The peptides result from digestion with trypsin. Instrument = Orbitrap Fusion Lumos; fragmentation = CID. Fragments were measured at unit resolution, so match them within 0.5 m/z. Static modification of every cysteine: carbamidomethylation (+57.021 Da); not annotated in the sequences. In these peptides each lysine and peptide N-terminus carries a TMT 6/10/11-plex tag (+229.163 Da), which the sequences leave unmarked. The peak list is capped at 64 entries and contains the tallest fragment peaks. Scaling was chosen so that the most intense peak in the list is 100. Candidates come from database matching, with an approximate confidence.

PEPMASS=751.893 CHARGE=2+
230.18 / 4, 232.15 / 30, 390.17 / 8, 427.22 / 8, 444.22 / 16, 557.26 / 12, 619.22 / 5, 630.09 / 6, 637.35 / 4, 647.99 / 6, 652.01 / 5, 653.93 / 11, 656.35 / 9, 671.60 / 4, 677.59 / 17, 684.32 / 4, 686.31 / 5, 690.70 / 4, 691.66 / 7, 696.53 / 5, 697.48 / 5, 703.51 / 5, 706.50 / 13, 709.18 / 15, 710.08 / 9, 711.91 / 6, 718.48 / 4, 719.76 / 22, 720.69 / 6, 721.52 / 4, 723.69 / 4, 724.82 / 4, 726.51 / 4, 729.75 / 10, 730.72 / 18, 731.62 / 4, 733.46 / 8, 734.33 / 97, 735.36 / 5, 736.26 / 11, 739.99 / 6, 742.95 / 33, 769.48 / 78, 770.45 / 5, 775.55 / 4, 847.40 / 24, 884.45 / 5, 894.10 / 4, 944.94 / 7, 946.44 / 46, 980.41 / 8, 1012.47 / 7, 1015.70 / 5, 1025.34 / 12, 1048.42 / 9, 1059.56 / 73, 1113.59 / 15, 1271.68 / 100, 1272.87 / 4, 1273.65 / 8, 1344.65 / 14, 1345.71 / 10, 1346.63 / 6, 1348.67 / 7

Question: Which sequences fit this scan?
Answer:
1. CTQDIVLPDGR (prob. 0.99)

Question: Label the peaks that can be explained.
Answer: {"232.15": "y2", "444.22": "y4", "557.26": "y5", "656.35": "y6", "769.48": "y7", "884.45": "y8", "1012.47": "y9", "1113.59": "y10", "390.17": "b1", "619.22": "b3", "734.33": "b4", "847.40": "b5", "946.44": "b6", "1059.56": "b7", "1271.68": "b9", "427.22": "y4-17", "742.95": "p-18(2+)", "735.36": "b4 M+1", "770.45": "y7 M+1", "1272.87": "b9 M+1"}

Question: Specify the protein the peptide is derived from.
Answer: Cytochrome P450 4F4 (Cyp4f4, P51869), residues 402 to 412 (shared; other genes: 3).

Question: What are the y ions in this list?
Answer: y2, y4, y5, y6, y7, y8, y9 and y10.